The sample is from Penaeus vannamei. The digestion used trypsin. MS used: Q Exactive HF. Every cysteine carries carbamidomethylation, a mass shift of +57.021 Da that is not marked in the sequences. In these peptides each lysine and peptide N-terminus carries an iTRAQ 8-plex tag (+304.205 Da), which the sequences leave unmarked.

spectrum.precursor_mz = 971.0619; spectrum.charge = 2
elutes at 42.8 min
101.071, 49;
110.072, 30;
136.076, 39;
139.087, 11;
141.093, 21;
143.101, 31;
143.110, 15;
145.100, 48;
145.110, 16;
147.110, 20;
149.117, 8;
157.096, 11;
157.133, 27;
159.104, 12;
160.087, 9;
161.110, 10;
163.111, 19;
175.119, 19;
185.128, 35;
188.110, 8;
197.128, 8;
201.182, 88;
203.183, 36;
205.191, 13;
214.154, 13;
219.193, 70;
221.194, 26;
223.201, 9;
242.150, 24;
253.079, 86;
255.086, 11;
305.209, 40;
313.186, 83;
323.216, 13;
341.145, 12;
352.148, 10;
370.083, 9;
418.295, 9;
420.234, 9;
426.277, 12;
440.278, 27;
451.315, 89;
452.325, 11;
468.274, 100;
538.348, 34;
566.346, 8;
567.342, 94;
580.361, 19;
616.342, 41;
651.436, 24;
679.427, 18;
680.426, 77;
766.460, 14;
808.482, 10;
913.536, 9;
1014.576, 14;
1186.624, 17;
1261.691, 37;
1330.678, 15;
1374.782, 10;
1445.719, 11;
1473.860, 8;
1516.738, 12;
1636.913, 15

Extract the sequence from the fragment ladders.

For the precursor at m/z 971.0619 in charge state 2+, the neutral mass is 1940.109 Da.

From the C-terminus, the y series, with water plus one proton (19.018) as its origin:
y1 451.315: +432.297 = K(+304.21)
y2 580.361: +129.046 = E
y3 679.427: +99.066 = V
y4 808.482: +129.055 = E
y(n) 1261.691: +453.209 = a gap, not read here
y(n) 1374.782: +113.091 = L/I
y(n) 1473.860: +99.078 = V
From the final y ion to the whole peptide (MH+): 467.26 = Y with the terminal +304.21

b ladder as read from the N-terminus, with a proton (1.007) as the base:
b1 468.274: +467.267 = Y with the terminal +304.21
b2 567.342: +99.068 = V
b3 680.426: +113.084 = L/I

The steps fix YVL(453.209 Da)EVEK, where a mass stands for residues that they leave open. L stands for leucine or isoleucine, which have the same mass.

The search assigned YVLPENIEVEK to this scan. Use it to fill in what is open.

The gap of 453.209 is PENI, calculated 453.222.
Calculated mass 1940.108 Da; observed 1940.109 Da.

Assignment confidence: near certain, 99%
Peaks accounted for: 136.076 [imm. Y], 341.145 [PEN internal], 440.278 [a1], 451.315 [y1], 468.274 [b1], 567.342 [b2], 580.361 [y2], 679.427 [y3], 680.426 [b3], 808.482 [y4], 1261.691 [y8], 1374.782 [y9], 1473.860 [y10]